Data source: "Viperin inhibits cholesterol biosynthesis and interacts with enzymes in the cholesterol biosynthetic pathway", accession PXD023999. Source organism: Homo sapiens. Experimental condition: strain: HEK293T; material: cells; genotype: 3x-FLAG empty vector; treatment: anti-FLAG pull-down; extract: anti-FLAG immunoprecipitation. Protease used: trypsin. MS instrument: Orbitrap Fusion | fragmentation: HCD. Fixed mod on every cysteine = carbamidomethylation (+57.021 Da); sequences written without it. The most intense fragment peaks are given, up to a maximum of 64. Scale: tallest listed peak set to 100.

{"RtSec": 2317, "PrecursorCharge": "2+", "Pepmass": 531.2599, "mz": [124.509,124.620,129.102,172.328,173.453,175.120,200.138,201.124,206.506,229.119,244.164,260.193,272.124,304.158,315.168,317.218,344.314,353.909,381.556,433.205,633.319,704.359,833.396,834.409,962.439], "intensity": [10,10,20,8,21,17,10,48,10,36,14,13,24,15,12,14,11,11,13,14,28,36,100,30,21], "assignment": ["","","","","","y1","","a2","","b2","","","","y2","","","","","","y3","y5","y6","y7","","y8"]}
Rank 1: VEEATVEER, 0.99
Formula: C43H72N12O19; Calculated monoisotopic mass: 1060.5037 Da; Error: +1.5 ppm; Backbone bonds with an ion: 7 of 8; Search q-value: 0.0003